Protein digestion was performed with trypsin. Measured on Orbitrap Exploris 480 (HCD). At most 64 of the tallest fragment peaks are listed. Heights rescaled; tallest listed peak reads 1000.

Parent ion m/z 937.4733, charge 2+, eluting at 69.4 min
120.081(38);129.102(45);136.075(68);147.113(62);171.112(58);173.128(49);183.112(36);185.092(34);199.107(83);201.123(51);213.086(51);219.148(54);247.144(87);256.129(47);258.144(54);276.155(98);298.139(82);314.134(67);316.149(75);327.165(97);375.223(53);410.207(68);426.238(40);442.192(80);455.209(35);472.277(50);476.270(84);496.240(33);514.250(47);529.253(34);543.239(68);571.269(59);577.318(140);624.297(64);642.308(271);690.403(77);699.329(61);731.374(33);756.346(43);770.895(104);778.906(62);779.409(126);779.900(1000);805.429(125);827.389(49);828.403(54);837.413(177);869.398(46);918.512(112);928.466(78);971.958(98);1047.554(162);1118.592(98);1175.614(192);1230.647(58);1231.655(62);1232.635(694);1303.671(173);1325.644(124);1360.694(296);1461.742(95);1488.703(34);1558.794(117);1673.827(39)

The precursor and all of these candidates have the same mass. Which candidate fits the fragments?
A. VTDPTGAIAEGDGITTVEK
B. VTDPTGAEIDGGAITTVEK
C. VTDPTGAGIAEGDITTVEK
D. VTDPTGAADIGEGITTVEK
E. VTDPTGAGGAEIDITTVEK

E.

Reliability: confident
Interpreted peaks:
779.900: y16²⁺
1232.635: y12
1360.694: y14
642.308: b7
1175.614: y11
837.413: y17²⁺
1303.671: y13
1047.554: y9
577.318: y5
805.429: y7
1558.794: y16
918.512: y8
770.895: y16-H2O²⁺
1118.592: y10
276.155: y2
327.165: int(PTGA)
1461.742: y15
476.270: y4
199.107: int(PT)
298.139: b3-H2O
928.466: p-H2O²⁺
690.403: y6
316.149: b3
314.134: int(TDP)
624.297: b7-H2O
147.113: y1
699.329: b8
571.269: b6
171.112: int(PT-CO)
258.144: y2-H2O
828.403: y17-H2O²⁺
375.223: y3
201.123: b2
213.086: int(DP)
827.389: b10
173.128: a2
514.250: b5
256.129: int(PTG)
129.102: y1-H2O
756.346: b9
1673.827: y17
183.112: b2-H2O
185.092: int(DP-CO)
731.374: y15²⁺
496.240: b5-H2O